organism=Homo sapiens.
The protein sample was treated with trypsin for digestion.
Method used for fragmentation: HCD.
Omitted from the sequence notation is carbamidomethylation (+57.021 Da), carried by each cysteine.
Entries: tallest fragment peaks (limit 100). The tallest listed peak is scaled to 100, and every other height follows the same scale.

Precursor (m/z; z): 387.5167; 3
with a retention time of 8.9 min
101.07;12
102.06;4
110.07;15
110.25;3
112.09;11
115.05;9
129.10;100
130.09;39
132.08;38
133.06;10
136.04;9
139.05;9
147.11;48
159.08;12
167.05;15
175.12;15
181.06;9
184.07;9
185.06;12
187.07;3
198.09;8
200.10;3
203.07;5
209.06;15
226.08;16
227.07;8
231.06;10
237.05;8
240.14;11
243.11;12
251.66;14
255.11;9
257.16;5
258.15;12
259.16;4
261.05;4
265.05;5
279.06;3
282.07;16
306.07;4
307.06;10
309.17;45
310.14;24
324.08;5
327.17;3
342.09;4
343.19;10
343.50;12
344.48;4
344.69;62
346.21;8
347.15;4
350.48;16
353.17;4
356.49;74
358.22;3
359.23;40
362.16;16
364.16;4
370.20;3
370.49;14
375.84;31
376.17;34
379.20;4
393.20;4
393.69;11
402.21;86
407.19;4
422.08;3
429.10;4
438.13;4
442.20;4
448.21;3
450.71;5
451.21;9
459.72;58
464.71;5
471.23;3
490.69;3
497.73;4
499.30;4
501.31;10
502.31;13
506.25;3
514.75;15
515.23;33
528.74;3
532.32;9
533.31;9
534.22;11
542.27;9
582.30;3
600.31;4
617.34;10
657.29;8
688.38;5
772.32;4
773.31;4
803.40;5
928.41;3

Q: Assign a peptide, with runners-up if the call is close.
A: NQDDADRAQK
How sure: confident, 99%

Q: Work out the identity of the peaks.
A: {"101.07": "imm. Q", "112.09": "imm. R-NH3", "129.10": "y1-H2O", "130.09": "y1-NH3", "147.11": "y1", "226.08": "b2-NH3", "243.11": "b2", "251.66": "y4++", "257.16": "y2-H2O", "258.15": "y2-NH3", "309.17": "y5++", "344.69": "y6++", "346.21": "y3", "393.20": "y7-H2O++", "393.69": "y7-NH3++", "402.21": "y7++", "450.71": "y8-H2O++", "451.21": "y8-NH3++", "459.72": "y8++", "471.23": "internal DRAQ", "502.31": "y4", "514.75": "y9-H2O++", "515.23": "y9-NH3++", "600.31": "y5-NH3", "617.34": "y5", "688.38": "y6", "803.40": "y7"}

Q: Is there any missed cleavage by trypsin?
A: Number missed: 1, directly after R7.

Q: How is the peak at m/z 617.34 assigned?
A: The signal at m/z 617.34 corresponds to y5, namely the last 5 residues (DRAQK), charge 1+.